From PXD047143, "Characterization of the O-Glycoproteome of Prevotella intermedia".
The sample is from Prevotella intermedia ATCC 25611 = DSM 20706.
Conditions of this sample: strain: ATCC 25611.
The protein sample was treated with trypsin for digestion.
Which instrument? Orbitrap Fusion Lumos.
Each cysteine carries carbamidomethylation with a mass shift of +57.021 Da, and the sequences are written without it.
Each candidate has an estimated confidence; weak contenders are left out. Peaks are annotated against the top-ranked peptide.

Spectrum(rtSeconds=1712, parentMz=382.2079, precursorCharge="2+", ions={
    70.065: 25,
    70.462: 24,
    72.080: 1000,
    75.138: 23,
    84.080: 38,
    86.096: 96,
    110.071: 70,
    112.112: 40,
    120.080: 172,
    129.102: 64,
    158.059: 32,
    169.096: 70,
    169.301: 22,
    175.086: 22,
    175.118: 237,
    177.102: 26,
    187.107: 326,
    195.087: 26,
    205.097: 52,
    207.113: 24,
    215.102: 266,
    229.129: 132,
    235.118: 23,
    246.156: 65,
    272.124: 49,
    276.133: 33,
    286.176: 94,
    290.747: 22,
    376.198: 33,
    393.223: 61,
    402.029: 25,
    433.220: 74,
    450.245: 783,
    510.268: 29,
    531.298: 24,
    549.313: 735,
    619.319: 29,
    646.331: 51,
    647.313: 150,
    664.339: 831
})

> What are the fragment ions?
| m/z | ion |
|---|---|
| 175.118 | y1 +R |
| 246.156 | y2 +A |
| 393.223 | y3 +F |
| 450.245 | y4 +G |
| 549.313 | y5 +V |
| 664.339 | y6 +D |
| 215.102 | b2 +VD |
| 229.129 | y2-NH3 |
| 376.198 | y3-NH3 |
| 433.220 | y4-NH3 |
| 646.331 | y6-H2O |
| 647.313 | y6-NH3 |
| 187.107 | a2 |
| 286.176 | a3 |
| 177.102 | GF-CO internal |
| 205.097 | GF internal |
| 272.124 | DVG internal |
| 276.133 | GFA internal |
| 72.080 | V immonium |
| 120.080 | F immonium |

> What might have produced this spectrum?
{"VDVGFAR": 0.99}

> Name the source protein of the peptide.
ATPase (CTM62_07185, A0A2D3L7F9), residues 78 to 84; number of other genes with the same peptide: 8.

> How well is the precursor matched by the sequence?
m/z calculated: 382.2085. Resulting error: -1.6 ppm.